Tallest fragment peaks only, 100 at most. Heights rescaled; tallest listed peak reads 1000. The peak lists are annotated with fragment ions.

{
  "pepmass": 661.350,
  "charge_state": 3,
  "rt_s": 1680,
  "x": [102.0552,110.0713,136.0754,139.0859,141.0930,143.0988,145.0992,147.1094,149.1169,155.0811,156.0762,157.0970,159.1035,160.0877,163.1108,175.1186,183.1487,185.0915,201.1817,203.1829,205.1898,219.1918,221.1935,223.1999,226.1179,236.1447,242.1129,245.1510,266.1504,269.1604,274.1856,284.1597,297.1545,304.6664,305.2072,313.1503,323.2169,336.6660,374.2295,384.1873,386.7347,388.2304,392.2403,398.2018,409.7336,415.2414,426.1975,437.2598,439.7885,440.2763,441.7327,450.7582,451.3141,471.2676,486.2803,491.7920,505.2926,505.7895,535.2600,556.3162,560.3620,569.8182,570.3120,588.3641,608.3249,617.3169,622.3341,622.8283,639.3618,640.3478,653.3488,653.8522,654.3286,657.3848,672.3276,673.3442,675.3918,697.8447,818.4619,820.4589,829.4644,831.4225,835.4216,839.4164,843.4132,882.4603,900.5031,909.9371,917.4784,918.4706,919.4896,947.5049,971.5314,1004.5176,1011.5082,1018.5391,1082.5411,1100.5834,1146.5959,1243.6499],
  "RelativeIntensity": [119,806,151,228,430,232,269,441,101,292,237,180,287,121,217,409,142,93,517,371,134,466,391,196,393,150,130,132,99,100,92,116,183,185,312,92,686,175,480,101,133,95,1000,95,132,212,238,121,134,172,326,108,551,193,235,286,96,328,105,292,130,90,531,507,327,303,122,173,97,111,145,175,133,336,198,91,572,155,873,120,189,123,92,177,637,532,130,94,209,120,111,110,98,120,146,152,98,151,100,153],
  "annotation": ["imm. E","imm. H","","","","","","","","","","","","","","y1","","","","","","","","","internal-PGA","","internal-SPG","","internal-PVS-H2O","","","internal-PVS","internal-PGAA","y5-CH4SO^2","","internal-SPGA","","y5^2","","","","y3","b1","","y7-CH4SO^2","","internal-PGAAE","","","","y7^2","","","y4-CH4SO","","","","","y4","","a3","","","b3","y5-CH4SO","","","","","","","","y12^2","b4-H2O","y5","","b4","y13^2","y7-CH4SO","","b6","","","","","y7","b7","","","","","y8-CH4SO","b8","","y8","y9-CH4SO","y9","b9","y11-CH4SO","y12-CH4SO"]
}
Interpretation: [iTRAQ8plex]-SPVSPGAAEPLHM[Oxidation]VNR (98%)
Mods: an iTRAQ 8-plex tag on the N-terminus and oxidation on M13 | Share of listed intensity explained: 41% | Cleavages seen: 11 of 15 | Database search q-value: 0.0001 | Protein match: Peptidase M13 N-terminal domain-containing protein (C7M84_011757, A0A423T0G7) | Location: 392-407 | Organism: Penaeus vannamei | Termini: one end was not made by the enzyme

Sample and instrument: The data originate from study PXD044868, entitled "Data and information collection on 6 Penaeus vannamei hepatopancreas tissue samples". The sample was obtained from Penaeus vannamei. Experimental condition: material: hepatopancreas; treatment: white spot syndrome virus infection; time: 12 h post infection. Digested with trypsin. Data were collected on Q Exactive HF.